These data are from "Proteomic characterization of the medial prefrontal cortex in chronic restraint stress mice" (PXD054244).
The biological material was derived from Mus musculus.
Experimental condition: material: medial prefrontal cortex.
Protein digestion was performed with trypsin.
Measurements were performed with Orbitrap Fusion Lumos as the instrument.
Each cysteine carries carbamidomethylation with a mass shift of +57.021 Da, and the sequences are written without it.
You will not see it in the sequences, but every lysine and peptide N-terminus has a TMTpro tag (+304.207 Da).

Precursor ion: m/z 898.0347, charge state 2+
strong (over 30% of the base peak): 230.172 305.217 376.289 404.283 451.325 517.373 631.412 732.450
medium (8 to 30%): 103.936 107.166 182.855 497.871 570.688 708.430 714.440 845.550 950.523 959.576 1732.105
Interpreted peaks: intact tag at 305.22; a1+ at 376.29; b1+ at 404.28; y1+ at 451.33; b2+ at 517.37; b3+ at 631.41; y3+ at 708.43; b4-H2O+ at 714.44; b4+ at 732.45; b5+ at 845.55; y5+ at 950.52; b6+ at 959.58
Likeliest peptide: VLNTLNQQEK (99%)
Mods: only the fixed ones; Molecular formula: C66[13C]14H137N17[15N]4O24; Theoretical neutral mass: 1794.0496 Da; Precursor mass error: +2.9 ppm; Backbone bonds with an ion: 8 of 9; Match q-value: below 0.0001; Species: Mus musculus; Precursor neutral mass: 1794.055 Da; Stretches of unproven order: Q8-E9